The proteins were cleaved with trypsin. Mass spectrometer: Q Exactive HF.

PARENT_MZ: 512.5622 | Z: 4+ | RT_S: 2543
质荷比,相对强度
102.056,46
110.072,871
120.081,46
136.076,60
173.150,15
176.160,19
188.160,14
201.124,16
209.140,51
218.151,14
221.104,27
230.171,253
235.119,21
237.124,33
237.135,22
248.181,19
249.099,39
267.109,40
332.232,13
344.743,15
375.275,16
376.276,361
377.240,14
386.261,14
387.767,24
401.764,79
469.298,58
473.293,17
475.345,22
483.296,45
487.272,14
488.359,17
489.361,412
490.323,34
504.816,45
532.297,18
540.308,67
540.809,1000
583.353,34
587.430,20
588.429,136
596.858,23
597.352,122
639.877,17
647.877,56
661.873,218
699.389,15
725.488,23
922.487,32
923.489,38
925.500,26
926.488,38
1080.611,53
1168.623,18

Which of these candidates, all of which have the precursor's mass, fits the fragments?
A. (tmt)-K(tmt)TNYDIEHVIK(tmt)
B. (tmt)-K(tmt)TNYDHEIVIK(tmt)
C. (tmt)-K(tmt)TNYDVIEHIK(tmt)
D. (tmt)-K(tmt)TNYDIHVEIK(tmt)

It's A: (tmt)-K(tmt)TNYDIEHVIK(tmt).

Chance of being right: 0.99
Fragment matches: 102.056 -> immonium E | 110.072 -> immonium H | 136.076 -> immonium Y | 209.140 -> internal-HV-CO | 230.171 -> tag ion | 237.135 -> internal-HV | 249.099 -> internal-EH-H2O | 267.109 -> internal-EH | 344.743 -> b2(2+) | 376.276 -> y1 | 401.764 -> b3(2+) | 483.296 -> b4(2+) | 487.272 -> b8(3+) | 489.361 -> y2 | 532.297 -> b5-NH3(2+) | 540.809 -> b5(2+) | 587.430 -> b1 | 588.429 -> y3 | 597.352 -> b6(2+) | 661.873 -> b7(2+) | 725.488 -> y4 | 1080.611 -> b5